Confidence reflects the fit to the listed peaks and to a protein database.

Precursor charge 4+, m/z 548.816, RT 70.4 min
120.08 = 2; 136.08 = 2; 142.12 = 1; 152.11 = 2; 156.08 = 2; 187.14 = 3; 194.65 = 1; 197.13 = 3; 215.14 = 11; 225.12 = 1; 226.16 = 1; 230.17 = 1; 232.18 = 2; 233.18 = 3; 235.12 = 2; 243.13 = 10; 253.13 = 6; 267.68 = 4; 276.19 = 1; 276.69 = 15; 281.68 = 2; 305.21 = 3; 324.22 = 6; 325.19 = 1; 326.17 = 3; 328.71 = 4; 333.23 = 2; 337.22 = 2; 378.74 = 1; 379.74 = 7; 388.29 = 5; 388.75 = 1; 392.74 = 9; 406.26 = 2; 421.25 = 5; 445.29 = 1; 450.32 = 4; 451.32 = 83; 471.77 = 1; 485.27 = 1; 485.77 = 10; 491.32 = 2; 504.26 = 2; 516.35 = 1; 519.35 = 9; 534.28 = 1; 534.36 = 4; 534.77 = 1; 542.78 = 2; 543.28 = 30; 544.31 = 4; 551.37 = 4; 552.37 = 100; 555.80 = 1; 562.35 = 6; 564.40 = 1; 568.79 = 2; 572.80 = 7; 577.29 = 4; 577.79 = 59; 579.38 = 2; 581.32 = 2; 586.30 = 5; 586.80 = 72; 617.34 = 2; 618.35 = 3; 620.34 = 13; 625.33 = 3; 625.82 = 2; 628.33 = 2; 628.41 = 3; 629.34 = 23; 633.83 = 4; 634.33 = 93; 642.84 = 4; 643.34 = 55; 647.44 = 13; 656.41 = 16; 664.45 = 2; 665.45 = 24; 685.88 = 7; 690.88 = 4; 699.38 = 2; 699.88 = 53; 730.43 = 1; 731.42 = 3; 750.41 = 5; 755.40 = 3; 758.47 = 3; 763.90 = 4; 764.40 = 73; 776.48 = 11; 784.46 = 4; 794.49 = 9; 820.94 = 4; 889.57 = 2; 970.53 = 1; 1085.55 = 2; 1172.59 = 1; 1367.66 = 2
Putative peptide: (tmtpro)-TLHQGEDSLLELTK(tmtpro)
Estimated confidence: firm, 99%
Theoretical neutral mass: 2191.2345 Da
Share of listed intensity explained: 82%
Bond coverage: 13 of 13
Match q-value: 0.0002
Organism: Mus musculus
Precursor neutral mass: 2191.235 Da
Order taken from the database: none
Labelled peaks: 187.14 is internal LT-CO, 197.13 is internal LT-H2O, 215.14 is internal LT, 225.12 is internal LE-H2O, 226.16 is y1 2+, 243.13 is internal LE, 267.68 is y2-H2O 2+, 276.69 is y2 2+, 305.21 is intact tag, 324.22 is y3-H2O 2+, 328.71 is b3 2+, 333.23 is y3 2+, 388.75 is y4-H2O 2+, 392.74 is b4 2+, 406.26 is b1, 421.25 is b5 2+, 445.29 is y5-H2O 2+, 451.32 is y1, 485.77 is b6 2+, 519.35 is b2, 534.28 is b7-H2O 2+, 534.36 is y2-H2O, 534.77 is b7-NH3 2+, 543.28 is b7 2+, 544.31 is precursor-H2O 4+, 552.37 is y2, 577.79 is b8-H2O 2+, 586.80 is b8 2+, 628.41 is a3, 634.33 is b9-H2O 2+, 643.34 is b9 2+, 647.44 is y3-H2O, 656.41 is b3, 665.45 is y3, 690.88 is b10-H2O 2+, 699.88 is b10 2+, 755.40 is b11-H2O 2+, 764.40 is b11 2+, 776.48 is y4-H2O, 784.46 is b4, 794.49 is y4, 820.94 is b12 2+, 889.57 is y5-H2O, 970.53 is b6, 1085.55 is b7, 1172.59 is b8

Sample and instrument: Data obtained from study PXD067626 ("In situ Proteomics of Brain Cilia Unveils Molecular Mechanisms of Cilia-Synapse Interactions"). The sample comes from Mus musculus. Sample conditions: extract: streptavidin-enriched biotinylated proteins; fraction: fraction 5. The protein sample was treated with trypsin for digestion. The technique used to fragment the peptides was HCD.